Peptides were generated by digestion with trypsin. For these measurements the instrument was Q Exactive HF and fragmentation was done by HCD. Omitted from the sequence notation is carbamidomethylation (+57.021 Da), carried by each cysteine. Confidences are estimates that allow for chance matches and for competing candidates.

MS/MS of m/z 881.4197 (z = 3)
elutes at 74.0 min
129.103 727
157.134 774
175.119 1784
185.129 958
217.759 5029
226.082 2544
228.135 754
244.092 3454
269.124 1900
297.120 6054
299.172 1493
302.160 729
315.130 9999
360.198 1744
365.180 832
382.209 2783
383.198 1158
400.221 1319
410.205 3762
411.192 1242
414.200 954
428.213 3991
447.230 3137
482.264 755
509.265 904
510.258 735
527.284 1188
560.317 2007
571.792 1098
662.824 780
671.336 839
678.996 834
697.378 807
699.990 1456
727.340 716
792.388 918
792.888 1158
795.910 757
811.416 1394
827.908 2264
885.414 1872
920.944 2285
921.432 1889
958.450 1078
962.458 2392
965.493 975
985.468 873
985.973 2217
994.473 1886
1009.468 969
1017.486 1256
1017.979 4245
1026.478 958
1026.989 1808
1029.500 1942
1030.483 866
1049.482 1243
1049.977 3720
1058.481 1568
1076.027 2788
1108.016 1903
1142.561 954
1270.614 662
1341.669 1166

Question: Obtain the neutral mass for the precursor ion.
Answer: 2641.237 Da, from (m/z − 1.00728) × 3.

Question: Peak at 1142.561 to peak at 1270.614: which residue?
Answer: Delta = 128.053; match: glutamine (Q) (residue mass 128.059).

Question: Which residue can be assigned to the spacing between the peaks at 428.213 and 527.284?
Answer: Subtraction gives 99.071, which matches the residue mass of valine (V) (99.068).

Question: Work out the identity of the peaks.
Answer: internal AL-CO = 157.134, y1 = 175.119, internal AL = 185.129, b2-H2O = 226.082, internal VQ = 228.135, b2 = 244.092, b3-H2O = 297.120, internal NAL = 299.172, b3 = 315.130, y3 = 360.198, a4 = 400.221, b4-H2O = 410.205, b4-NH3 = 411.192, b4 = 428.213, y4 = 447.230, b5-H2O = 509.265, b5-NH3 = 510.258, b5 = 527.284, y5 = 560.317, y10++ = 571.792, y12-NH3++ = 662.824, y12++ = 671.336, y6 = 697.378, y14++ = 792.388, y14++ 13C = 792.888, y15-CH4SO++ = 795.910, y7 = 811.416, y15++ = 827.908, y16++ = 885.414, y17++ = 920.944, y8 = 958.450, y18-CH4SO++ = 962.458, y9-CH4SO = 965.493, y18-H2O++ = 985.468, y18++ = 994.473, y9 = 1029.500, y19-H2O++ = 1049.482, y19-NH3++ = 1049.977, y19++ = 1058.481, y20-CH4SO++ = 1076.027, y20++ = 1108.016, y10 = 1142.561, y11 = 1270.614, y12 = 1341.669

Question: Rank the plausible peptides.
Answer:
1) ENALVQM[+15.9949]ADANQAQLAM[+15.9949]NHLSGQR, very strong, 99%

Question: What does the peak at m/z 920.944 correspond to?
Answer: Peak at m/z 920.944, assigned y17++: the last 17 residues (ADANQAQLAMNHLSGQR), charge 2+.

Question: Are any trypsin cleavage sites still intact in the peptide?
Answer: No missed cleavages.